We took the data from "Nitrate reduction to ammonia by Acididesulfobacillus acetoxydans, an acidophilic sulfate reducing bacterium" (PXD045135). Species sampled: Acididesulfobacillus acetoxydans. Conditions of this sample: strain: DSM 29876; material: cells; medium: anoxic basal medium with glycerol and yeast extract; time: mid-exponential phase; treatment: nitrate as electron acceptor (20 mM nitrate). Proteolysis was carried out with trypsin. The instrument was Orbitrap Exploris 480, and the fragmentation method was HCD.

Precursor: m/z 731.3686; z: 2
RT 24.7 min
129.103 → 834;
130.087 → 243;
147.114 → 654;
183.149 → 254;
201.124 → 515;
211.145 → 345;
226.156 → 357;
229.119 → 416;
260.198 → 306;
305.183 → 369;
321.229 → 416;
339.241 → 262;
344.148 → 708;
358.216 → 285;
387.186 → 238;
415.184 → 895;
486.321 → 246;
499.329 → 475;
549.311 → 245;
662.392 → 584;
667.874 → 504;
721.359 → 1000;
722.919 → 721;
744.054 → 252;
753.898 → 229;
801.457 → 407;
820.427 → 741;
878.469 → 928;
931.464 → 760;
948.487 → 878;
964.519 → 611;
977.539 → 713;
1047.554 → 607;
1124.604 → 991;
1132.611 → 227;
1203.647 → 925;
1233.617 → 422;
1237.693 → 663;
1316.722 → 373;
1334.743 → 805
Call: VEDAVQVGDMISAK, probability 0.99
Modifications: none
Theoretical neutral mass: 1460.7181 Da
Precursor mass error: +3.1 ppm
Intensity explained: 44%
Bonds covered: 9 of 13
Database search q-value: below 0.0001
Protein match: 4-hydroxy-3-methylbut-2-enyl diphosphate reductase (ispH, A0A8S0WGN4)
Precursor neutral mass: 1460.723 Da
Peak labels:
- y1+, 147.114
- y3+, 305.183
- y5+, 549.311
- y7+, 721.359
- y8+, 820.427
- y9+, 948.487
- y10+, 1047.554
- y12+, 1233.617
- b2+, 229.119
- b3+, 344.148
- b4+, 415.184
- y1-H2O+, 129.103
- y1-NH3+, 130.087
- y9-NH3+, 931.464
- a2+, 201.124
- a4+, 387.186
Probable co-eluting peptide: KPLFVTDYPAAIK/2 at m/z 731.92, with b2+ 226.156, y2+ 260.198, b3+ 339.241, y5+ 499.329, y6+ 662.392, b7+ 801.457, y8+ 878.469, b8+ 964.519, y9+ 977.539, y10+ 1124.604, b10+ 1132.611, b11+ 1203.647, y11+ 1237.693, y12+ 1334.743